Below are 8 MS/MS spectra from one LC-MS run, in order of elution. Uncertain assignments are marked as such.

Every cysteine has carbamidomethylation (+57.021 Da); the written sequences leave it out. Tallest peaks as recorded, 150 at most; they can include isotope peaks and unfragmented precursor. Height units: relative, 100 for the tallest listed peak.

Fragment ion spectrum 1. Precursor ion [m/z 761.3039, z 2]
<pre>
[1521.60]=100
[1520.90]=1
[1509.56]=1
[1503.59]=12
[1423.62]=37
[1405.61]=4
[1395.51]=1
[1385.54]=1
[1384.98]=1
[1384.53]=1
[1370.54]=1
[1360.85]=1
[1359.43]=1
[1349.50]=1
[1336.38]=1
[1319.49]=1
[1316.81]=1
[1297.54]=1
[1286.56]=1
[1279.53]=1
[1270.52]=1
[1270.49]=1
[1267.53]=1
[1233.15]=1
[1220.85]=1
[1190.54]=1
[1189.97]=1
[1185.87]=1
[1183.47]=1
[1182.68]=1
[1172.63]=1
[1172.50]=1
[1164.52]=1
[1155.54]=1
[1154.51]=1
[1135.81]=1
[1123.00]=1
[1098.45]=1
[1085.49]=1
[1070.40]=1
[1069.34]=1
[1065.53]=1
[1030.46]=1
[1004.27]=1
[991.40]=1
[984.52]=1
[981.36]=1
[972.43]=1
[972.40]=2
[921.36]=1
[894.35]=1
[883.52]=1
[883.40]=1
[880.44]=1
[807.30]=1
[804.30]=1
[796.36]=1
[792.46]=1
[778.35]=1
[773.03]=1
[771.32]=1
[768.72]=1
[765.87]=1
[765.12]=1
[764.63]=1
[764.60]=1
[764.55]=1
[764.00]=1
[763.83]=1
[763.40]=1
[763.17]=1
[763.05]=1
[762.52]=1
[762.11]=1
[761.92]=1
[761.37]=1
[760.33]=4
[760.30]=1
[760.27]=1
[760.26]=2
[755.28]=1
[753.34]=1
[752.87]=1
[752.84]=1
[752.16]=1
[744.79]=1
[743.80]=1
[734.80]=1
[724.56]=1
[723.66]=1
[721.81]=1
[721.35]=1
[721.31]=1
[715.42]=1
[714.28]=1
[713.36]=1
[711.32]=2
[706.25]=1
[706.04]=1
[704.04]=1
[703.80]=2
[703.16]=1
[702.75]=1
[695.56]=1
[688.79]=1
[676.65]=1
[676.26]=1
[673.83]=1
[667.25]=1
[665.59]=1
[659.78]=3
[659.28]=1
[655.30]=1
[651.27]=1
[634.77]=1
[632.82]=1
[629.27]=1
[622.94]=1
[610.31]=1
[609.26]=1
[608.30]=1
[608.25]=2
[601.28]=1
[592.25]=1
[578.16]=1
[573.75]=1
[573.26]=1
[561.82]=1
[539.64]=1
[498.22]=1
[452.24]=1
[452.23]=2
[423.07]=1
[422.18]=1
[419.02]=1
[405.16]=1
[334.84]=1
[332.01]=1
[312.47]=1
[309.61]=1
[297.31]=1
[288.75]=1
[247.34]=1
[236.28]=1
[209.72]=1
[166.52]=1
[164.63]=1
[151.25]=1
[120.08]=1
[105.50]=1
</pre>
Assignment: HNSTTSSTSS(ph)GGYR (long shot) or HNSTTSSTS(ph)SGGYR (long shot)
Fragment matches for the first candidate: parent (1521.60); y4 (452.23); b10-H3PO4 (972.40); y6 (706.25); y12 (1270.49); y11-H3PO4 (1085.49); y8-H3PO4 (796.36); y11 (1183.47); y13-H3PO4 (1286.56); b4-H2O (422.18); y8 (894.35); y9-H3PO4 (883.40); y9 (981.36); y13 (1384.53); y7 (807.30); y12-H3PO4 (1172.50); b10 (1070.40)

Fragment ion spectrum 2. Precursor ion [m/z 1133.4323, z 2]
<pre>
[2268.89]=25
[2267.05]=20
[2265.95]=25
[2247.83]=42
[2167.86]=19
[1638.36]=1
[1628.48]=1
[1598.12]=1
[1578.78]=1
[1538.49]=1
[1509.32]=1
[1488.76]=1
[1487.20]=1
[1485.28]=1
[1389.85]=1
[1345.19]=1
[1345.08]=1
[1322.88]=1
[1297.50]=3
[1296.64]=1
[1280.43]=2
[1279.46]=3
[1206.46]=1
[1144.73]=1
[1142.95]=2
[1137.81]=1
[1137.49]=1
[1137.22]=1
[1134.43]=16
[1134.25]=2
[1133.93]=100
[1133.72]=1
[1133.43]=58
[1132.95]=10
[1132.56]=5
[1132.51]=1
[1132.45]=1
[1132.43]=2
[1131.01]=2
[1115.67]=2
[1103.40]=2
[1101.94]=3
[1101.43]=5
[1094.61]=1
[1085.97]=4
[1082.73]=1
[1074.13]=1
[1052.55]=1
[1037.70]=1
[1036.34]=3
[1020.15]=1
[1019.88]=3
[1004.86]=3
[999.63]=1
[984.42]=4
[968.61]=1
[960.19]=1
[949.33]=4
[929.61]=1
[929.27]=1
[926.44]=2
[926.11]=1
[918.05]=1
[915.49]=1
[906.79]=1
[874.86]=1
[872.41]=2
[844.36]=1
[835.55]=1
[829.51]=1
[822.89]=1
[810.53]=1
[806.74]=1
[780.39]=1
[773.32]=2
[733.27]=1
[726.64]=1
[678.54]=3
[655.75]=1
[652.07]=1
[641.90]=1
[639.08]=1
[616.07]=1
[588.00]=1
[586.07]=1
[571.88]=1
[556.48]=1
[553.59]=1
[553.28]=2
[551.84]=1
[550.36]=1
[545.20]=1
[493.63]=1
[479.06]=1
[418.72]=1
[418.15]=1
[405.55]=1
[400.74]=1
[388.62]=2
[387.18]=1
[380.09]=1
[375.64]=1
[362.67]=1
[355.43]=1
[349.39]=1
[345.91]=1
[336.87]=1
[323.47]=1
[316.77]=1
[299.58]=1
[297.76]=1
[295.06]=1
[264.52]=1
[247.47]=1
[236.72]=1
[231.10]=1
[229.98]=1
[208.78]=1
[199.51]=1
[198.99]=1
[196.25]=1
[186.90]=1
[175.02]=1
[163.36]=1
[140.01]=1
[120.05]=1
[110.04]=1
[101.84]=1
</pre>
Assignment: EKQEEEVDY(ph)ESEEEEER (toss-up) or CEHAPCHNGAT(ph)CHERGHR (long shot) or EKQEEEVDYES(ph)EEEEER (long shot)
Fragment matches for the first candidate: parent(2+) isotope (1133.93); parent(2+) (1133.43); parent(2+) 2nd isotope (1134.43); y15(2+) (1004.86); y9 (1279.46); b6 (773.32); b7 (872.41)

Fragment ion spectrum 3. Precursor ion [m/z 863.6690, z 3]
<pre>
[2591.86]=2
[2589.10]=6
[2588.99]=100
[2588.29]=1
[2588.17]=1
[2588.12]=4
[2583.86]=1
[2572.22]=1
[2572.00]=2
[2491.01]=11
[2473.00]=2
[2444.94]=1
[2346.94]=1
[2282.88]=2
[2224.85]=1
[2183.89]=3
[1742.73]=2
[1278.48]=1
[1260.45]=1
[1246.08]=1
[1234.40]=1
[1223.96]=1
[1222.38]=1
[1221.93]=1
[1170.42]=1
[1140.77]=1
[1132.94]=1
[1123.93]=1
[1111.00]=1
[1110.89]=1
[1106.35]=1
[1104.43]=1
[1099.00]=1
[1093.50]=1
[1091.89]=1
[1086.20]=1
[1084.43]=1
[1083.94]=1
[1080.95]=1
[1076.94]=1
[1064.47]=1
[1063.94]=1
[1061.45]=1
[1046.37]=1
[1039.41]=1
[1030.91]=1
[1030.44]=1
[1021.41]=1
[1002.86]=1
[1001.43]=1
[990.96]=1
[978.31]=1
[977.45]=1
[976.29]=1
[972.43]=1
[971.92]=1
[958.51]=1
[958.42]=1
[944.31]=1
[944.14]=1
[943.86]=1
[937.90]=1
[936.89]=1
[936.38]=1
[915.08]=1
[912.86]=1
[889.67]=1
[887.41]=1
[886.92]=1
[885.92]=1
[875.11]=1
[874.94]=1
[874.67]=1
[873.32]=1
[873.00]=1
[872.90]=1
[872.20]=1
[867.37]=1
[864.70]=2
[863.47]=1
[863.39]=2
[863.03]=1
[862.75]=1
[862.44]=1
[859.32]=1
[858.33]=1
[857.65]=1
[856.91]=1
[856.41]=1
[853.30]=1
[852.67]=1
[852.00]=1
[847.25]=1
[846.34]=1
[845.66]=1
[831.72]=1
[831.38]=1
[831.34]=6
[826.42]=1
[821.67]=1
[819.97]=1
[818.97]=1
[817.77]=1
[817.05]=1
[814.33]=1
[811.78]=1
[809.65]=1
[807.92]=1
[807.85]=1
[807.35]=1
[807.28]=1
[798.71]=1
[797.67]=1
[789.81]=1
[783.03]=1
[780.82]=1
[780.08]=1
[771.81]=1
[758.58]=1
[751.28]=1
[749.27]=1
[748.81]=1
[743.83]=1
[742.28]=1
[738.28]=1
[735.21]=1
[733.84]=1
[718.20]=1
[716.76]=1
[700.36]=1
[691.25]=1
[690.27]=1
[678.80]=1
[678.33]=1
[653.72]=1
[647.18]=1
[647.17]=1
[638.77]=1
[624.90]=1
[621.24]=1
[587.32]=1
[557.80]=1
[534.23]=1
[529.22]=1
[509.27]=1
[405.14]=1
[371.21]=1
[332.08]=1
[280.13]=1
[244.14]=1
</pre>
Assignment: GSYGS(ph)DAEEEEY(ph)RQQLSEHSK (long shot) or GSY(ph)GSDAEEEEY(ph)RQQLSEHSK (long shot) or GSYGS(ph)DAEEEEYRQQLSEHS(ph)K (long shot) or GSYGS(ph)DAEEEEYRQQLS(ph)EHSK (long shot)
Fragment matches for the first candidate: parent (2588.99); y18-H3PO4 (2183.89); y13 (1742.73); y19-H3PO4 (2346.94); parent-H2O(3+) (857.65); y17 (2224.85); y19 (2444.94); y12(2+) isotope (807.85); y12(2+) (807.35); y17-NH3(2+) (1104.43); a3 (280.13); y17-H3PO4(2+) (1063.94); b6 (647.17); b7 (718.20); y3 (371.21); y15(2+) (971.92); y18-NH3(2+) (1132.94); b20(2+) (1221.93); y6 (700.36); b9 (976.29); y14(2+) (936.38); b8 (847.25); y14(2+) isotope (936.89); b8-H3PO4 (749.27)

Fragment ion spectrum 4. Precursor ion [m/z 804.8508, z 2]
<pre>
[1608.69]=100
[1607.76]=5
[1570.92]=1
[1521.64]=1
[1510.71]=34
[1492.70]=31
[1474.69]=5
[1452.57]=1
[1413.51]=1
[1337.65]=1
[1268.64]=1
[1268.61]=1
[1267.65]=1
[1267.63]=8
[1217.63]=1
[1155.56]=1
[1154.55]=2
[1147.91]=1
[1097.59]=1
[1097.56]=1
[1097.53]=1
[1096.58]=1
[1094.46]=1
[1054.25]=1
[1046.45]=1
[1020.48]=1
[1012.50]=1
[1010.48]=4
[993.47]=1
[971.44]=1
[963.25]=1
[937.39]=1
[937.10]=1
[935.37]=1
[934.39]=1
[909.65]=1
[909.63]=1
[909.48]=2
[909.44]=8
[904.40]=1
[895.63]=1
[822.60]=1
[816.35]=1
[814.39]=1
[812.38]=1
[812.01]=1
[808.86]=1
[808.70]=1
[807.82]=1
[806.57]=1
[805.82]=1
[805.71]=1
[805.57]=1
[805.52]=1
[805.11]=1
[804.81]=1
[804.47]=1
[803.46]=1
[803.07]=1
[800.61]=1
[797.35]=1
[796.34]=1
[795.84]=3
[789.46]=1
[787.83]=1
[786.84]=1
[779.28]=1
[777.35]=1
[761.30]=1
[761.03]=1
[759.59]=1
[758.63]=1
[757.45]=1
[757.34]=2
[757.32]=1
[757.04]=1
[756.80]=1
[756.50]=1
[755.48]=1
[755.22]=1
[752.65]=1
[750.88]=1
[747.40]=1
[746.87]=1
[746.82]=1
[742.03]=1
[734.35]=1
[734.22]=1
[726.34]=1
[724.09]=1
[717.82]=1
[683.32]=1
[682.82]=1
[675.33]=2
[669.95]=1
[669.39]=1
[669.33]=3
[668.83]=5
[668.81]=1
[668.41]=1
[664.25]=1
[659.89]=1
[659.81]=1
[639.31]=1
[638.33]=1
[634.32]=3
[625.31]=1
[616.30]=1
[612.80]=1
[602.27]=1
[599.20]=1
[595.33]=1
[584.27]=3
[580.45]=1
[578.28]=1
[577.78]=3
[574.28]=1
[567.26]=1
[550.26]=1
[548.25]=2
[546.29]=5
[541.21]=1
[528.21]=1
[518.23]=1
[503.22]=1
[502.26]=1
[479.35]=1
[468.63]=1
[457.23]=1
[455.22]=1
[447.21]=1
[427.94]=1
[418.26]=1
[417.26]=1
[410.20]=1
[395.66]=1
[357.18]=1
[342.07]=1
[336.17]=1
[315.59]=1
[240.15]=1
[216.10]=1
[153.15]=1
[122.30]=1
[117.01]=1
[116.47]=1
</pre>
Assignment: SSS(ph)LGSTPHEELER (very likely)
Fragment matches: parent (1608.69); y11 (1267.63); y7 (909.44); y12-H3PO4(2+) (668.83); y4 (546.29); y8 (1010.48); parent-H2O(2+) (795.84); y11(2+) (634.32); y10(2+) (577.78); y12-H3PO4(2+) isotope (669.33); y10 (1154.55); y5 (675.33); y12(2+) (717.82); b7-H3PO4 (602.27); y11-H2O(2+) (625.31); y10(2+) isotope (578.28); y6 (812.38); b13-H3PO4(2+) (668.81); b11-H3PO4 (1094.46); b6 (599.20); b3 (342.07); b4-H3PO4 (357.18); parent-H2O(2+) isotope (796.34); y9 (1097.53); y7(2+) (455.22); y8-NH3 (993.47); y10 isotope (1155.56); y11 isotope (1268.64); y13 (1521.64)

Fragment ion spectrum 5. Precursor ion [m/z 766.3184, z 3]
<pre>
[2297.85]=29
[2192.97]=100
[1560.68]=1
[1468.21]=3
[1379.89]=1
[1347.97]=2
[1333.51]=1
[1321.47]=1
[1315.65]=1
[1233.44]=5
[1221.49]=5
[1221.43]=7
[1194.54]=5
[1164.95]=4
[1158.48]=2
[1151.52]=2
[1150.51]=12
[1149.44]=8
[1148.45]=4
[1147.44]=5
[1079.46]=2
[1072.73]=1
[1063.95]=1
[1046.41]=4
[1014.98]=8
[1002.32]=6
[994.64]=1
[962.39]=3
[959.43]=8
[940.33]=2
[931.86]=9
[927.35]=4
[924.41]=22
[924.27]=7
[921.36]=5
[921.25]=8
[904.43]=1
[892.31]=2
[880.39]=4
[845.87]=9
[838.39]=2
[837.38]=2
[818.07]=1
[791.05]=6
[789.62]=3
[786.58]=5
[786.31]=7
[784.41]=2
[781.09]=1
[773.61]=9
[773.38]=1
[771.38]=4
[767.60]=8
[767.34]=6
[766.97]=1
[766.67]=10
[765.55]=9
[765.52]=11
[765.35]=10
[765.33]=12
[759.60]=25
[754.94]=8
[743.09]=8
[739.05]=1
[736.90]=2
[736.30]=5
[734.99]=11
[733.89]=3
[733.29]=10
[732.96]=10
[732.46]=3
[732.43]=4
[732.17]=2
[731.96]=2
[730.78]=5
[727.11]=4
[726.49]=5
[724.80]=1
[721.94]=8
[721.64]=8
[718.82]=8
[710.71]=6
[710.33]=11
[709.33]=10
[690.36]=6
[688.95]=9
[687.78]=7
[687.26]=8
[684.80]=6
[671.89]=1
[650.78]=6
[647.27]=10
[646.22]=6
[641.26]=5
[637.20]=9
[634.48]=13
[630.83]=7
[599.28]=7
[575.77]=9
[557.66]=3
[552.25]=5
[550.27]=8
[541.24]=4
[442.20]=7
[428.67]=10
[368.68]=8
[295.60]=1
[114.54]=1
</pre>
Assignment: KIY(ph)QEEEM(ox)PESGAGSEFNR (toss-up)
Fragment matches: y9 (924.41); y11 (1150.51); y6 (709.33); y11(2+) (575.77); b10(2+) (687.26); b13-NH3(2+) (786.31); b8 (1147.44); b11(2+) (730.78); b8 isotope (1148.45); y8 (837.38); y11 isotope (1151.52)

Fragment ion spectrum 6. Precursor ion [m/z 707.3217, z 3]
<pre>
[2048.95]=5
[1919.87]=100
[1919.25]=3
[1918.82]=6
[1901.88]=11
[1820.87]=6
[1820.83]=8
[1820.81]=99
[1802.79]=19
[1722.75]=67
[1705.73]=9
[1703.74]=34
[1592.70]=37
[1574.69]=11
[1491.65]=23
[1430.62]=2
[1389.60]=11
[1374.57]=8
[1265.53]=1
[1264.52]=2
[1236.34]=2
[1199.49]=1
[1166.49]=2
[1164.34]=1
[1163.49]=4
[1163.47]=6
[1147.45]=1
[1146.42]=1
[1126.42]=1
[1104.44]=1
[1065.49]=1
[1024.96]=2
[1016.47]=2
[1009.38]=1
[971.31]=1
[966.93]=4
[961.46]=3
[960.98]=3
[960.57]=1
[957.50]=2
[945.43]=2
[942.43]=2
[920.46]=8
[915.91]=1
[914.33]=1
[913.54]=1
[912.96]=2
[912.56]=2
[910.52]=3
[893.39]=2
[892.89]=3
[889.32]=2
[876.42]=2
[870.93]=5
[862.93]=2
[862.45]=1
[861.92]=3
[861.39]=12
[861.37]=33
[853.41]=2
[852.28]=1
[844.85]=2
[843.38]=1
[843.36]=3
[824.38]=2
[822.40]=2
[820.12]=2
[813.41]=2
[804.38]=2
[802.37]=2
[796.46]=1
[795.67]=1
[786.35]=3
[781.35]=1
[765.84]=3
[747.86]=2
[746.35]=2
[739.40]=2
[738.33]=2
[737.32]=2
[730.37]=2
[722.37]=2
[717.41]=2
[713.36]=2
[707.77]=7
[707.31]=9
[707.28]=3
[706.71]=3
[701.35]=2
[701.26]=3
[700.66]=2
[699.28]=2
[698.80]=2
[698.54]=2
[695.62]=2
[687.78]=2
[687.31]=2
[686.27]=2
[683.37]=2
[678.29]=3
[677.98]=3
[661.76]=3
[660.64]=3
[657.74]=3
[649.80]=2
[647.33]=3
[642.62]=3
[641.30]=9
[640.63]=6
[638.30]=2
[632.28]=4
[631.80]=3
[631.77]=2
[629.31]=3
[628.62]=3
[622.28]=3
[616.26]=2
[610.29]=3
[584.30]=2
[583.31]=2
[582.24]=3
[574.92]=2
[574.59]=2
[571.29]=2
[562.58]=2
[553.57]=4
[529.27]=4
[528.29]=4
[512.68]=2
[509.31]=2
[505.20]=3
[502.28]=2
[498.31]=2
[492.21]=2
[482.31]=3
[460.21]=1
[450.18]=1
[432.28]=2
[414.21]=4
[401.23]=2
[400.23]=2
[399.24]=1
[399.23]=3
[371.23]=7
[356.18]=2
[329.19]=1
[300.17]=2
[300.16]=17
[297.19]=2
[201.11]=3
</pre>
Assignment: AEVVETTQVY(ph)TEEETRR (near certain)
Fragment matches: y15 (1919.87); y14 (1820.81); y12 (1592.70); y13-H2O (1703.74); y13(2+) (861.37); y11 (1491.65); y14-H2O (1802.79); b3 (300.16); y15-H2O (1901.88); y12-H2O (1574.69); y7 (920.46); a4 (371.23); y8 (1163.47); y15(3+) (640.63); y16 (2048.95); b6 (629.31); b4 (399.23); y8(2+) (582.24); y9(2+) (631.77); y16(2+) (1024.96); y3 (432.28); b7 (730.37); y6-NH3 (802.37); y16-NH3(2+) (1016.47); b9 (957.50); y11-H2O(2+) (737.32); b12 (1430.62); internal ETTQ (460.21)

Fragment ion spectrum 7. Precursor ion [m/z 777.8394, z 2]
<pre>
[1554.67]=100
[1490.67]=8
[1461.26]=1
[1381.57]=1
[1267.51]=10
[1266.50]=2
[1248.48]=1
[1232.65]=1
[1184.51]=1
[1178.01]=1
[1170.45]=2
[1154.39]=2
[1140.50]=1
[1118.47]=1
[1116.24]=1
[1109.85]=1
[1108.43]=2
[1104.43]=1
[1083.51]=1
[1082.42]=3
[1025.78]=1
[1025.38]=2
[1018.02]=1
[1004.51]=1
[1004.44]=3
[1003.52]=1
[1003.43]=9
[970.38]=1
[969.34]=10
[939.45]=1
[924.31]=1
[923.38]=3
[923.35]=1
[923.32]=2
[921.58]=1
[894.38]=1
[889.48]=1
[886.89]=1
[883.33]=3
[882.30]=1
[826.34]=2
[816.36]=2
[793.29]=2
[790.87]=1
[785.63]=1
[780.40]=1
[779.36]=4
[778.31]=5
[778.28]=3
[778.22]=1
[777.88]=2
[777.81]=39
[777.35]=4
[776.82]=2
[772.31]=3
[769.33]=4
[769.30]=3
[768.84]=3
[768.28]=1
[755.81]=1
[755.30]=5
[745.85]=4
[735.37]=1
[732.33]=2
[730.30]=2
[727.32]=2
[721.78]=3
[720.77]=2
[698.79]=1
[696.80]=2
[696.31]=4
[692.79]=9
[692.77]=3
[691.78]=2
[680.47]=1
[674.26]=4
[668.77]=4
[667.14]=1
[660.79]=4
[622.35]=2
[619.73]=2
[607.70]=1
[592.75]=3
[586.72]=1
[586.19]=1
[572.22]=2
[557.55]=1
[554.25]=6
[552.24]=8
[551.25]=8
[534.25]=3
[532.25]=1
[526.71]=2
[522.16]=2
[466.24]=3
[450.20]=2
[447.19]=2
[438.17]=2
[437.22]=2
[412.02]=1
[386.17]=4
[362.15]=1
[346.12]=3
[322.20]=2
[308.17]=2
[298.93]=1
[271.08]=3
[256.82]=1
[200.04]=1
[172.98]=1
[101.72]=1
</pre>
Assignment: VAHEDPM(ox)Y(ph)DIIR (very likely)
Fragment matches: y7 (1003.43); y10(2+) (692.79); b5 (552.24); parent-CH4SO(2+) (745.85); y10-CH4SO(2+) (660.79); parent-NH3(2+) (769.33); y7 isotope (1004.44); parent-H2O(2+) (768.84); b4 (437.22); b3 (308.17); b9 (1154.39); y8 (1118.47)

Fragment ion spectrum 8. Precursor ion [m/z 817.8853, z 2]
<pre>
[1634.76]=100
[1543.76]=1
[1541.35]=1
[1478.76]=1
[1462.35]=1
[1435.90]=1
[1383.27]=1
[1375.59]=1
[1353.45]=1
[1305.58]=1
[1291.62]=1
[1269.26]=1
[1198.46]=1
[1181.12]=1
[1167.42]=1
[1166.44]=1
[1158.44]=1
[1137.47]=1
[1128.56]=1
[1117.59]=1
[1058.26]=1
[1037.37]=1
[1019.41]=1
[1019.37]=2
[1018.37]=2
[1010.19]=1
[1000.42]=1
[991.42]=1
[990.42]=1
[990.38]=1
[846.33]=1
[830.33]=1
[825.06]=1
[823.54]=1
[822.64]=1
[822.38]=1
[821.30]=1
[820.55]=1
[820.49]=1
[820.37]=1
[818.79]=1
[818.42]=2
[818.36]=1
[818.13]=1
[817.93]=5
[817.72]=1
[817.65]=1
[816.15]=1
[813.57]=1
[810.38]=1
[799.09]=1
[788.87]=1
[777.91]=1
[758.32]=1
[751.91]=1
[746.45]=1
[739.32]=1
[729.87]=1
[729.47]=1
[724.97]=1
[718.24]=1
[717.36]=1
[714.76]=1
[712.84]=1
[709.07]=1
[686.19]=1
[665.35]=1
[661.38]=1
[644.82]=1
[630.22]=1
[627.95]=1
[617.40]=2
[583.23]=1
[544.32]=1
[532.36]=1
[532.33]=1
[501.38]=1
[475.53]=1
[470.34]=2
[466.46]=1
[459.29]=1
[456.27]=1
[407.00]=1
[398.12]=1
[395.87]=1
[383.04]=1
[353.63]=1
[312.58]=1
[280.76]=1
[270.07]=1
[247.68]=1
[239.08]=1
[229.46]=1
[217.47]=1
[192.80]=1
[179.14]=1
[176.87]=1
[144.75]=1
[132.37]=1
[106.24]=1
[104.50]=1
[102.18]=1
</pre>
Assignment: RTY(ph)EQMEFPLLK (likely) or RT(ph)YEQMEFPLLK (long shot)
Fragment matches for the first candidate: parent (1634.76); y4 (470.34); b7 isotope (1019.37); y5 (617.40); b7 (1018.37); b4 (630.22); y6 (746.45); b8(2+) (583.23); b10 (1375.59); a7 (990.38)

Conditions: This one is from Homo sapiens. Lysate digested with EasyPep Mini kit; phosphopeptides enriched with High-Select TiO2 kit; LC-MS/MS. Recorded for this sample: strain: HEK293T; material: cell lysate; extract: TiO2 phosphopeptide enrichment. Digestion was done with trypsin.